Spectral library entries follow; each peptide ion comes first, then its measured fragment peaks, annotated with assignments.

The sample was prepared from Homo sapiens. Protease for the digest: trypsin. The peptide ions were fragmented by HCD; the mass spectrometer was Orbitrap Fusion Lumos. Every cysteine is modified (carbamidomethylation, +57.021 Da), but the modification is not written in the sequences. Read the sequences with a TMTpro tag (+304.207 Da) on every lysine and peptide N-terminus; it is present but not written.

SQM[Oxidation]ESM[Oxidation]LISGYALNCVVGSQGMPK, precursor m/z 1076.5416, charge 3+
136.0754/3 (imm. Y);178.4030/11;178.4096/31;230.1693/2;232.1106/3;275.0800/4 (NC internal)
305.2135/3 (intact tag);330.1399/2 (GSQG internal);374.1486/5 (NCV internal);379.1605/3 (SGYA internal);388.1642/2 (LNC internal);388.2871/3
392.2462/2 (b1);398.6943/2;433.2059/3;442.2108/3;451.3196/7 (y1);492.2445/2
506.7229/15;515.7288/8;520.3049/3 (b2);547.3696/3;548.3726/100 (y2);558.2713/2
572.2703/11;628.8123/11;667.3401/2 (b3);672.3283/3;672.8298/3;679.4122/6 (y3)
691.8332/5;736.4344/21 (y4);766.3177/2;782.8724/3;796.3826/8 (b4);818.3898/2
818.8915/2;847.4672/3 (y5-NH3);864.4928/5 (y5);883.4150/4 (b5);951.5250/7 (y6);966.4542/4 (b6-CH4SO)
990.5364/2 (y7-H2O);1008.5460/20 (y7);1011.4685/2;1011.9691/4;1030.4497/11 (b6);1079.5361/5 (b7-CH4SO)
1107.6143/10 (y8);1143.5337/13 (b7);1192.6187/8 (b8-CH4SO);1206.6832/2 (y9);1256.6188/17 (b8);1279.6538/2 (b9-CH4SO)
1343.6506/4 (b9);1344.6539/4 (b9 isotope);1400.6731/2 (b10);1401.6742/3 (b10 isotope);1500.7449/2;1563.7354/2 (b11)
1564.7383/2 (b11 isotope);1571.7748/2;1634.7710/2 (b12);1635.7775/2 (b12 isotope)
Reliability: confident

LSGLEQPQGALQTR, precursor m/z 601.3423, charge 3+
115.0867/4;158.0922/2 (y1-NH3);175.1188/5 (y1);178.4038/7;178.4104/10;198.1234/4 (QP-CO internal)
208.1078/2;209.0919/3;226.1183/10 (QP internal);230.1699/1;240.0976/9 (EQ-H2O internal);242.1497/2 (LQ internal)
243.1337/2 (LE internal);258.1082/1 (EQ internal);259.1399/2 (y2-NH3);276.1663/5 (y2);283.1399/3 (PQG internal);292.1289/2
305.2142/4 (intact tag);337.1505/4;354.1769/4 (QPQ internal);378.2113/4 (y7-H2O++);387.1982/2 (y3-NH3);388.2881/2
390.3033/3 (a1);394.1714/2;404.2249/6 (y3);418.2984/14 (b1);427.2297/7 (y8-NH3++);435.7429/21 (y8++)
465.2087/2;467.2609/2 (PQGAL internal);487.3197/3 (b2-H2O);490.7670/7 (y9-H2O++);505.3307/8 (b2);517.3089/10 (y4)
534.3570/2 (a3);544.3414/4 (b3-H2O);561.3492/3;562.3520/61 (b3);588.3460/6 (y5);628.3410/2 (y6-NH3)
645.3671/49 (y6);647.4410/17 (a4);674.4336/2;675.4357/53 (b4);719.4257/3;755.4153/2 (y7-H2O)
756.3994/12 (y7-NH3);773.4253/23 (y7);776.4836/6 (a5);803.4777/2;804.4780/41 (b5);821.5048/5
835.4413/2;852.4674/3 (y8-H2O);853.4529/6 (y8-NH3);870.4778/100 (y8);903.5464/2;904.5420/5 (a6)
932.5363/22 (b6);981.5101/7 (y9-NH3);998.5361/4 (y9);1092.5406/4
Reliability: confident

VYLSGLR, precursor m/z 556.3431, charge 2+
110.0713/4;115.0866/2;116.0707/2;120.0809/4;136.0757/4 (imm. Y);143.1178/2
156.1130/2;157.1082/2 (y1-H2O);158.0923/8 (y1-NH3);175.1188/34 (y1);178.4017/2;178.4082/32
230.1700/6;233.1801/3;249.1599/2;271.1762/5 (y2-NH3);286.1654/2;288.2029/2 (y2)
305.2142/8 (intact tag);328.1977/4 (y3-NH3);345.2240/3 (y3);375.2294/3;376.2880/7 (a1);388.2879/2
404.2829/16 (b1);415.2296/7 (y4-NH3);432.2559/5 (y4);436.2547/2;451.3202/7;528.3134/2 (y5-NH3)
545.3400/4 (y5);547.3386/7 (p-H2O++);549.3398/2 (b2-H2O);567.3467/17 (b2);680.4307/11 (b3);691.3767/4 (y6-NH3)
708.4033/16 (y6);753.3767/2;754.3741/2;767.4625/7 (b4);806.4721/5 (b5-H2O);824.4835/22 (b5)
864.4926/2;879.5058/5;882.5161/8;909.5721/3 (a6);932.5259/4;933.5198/11
936.5294/4;937.5632/3 (b6);938.5369/6;939.5368/9;949.5450/21;950.5429/76
951.5420/100;954.5528/45;955.5562/48;956.5602/67;977.5410/2;978.5372/4
979.5383/5;980.5401/7;983.5502/5;985.5571/5
Reliability: confident